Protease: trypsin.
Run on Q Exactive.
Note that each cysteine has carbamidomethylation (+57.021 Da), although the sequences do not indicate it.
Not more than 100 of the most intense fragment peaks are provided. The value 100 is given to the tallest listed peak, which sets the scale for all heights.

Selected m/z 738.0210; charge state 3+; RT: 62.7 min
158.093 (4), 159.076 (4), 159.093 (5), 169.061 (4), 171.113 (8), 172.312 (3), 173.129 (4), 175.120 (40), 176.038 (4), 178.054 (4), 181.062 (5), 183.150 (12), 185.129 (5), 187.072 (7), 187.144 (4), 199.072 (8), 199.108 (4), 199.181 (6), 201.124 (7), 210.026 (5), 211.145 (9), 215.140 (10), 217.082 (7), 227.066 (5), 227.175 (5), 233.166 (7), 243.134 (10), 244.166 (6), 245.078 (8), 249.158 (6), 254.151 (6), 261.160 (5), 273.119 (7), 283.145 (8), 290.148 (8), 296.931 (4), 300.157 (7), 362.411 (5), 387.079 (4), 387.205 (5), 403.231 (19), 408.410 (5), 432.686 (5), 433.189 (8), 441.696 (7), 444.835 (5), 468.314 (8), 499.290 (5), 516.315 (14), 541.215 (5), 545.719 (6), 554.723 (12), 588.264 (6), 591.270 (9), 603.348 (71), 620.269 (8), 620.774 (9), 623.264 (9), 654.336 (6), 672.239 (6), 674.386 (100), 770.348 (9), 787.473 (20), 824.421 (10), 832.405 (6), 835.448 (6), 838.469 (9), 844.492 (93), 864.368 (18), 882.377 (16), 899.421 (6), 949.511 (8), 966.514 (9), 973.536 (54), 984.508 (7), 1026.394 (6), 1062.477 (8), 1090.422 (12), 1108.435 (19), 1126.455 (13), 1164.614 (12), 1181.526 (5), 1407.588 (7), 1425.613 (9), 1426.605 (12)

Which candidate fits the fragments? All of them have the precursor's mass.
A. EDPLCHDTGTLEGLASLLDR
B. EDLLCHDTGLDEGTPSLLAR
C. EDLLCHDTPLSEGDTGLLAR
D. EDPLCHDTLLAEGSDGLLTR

Answer: A (EDPLCHDTGTLEGLASLLDR). The b and y ion matches total 14 for A, 3 for B, 3 for C and 4 for D.

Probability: 99%
Fragment assignments: y1 = 175.120; y2 = 290.148; y3 = 403.231; y4 = 516.315; y5 = 603.348; y6 = 674.386; y7 = 787.473; y8 = 844.492; y9 = 973.536; y18^2 = 984.508; b2 = 245.078; b10 = 1126.455; b11^2 = 620.269; b13 = 1425.613; y1-NH3 = 158.093; y2-NH3 = 273.119; y4-NH3 = 499.290; b2-H2O = 227.066; b10-H2O = 1108.435; b10-H2O^2 = 554.723; b13-H2O = 1407.588; a2 = 217.082; internal TG = 159.076; internal EG-H2O = 169.061; internal GL = 171.113; internal SL-CO = 173.129; internal PL-CO = 183.150; internal LA = 185.129; internal EG = 187.072; internal TL-CO = 187.144; internal LL-CO = 199.181; internal SL = 201.124; internal PL = 211.145; internal TL = 215.140; internal LL = 227.175; internal LE = 243.134; internal LEG = 300.157; internal PLCHD = 623.264; b11^2+i = 620.774; b13+i = 1426.605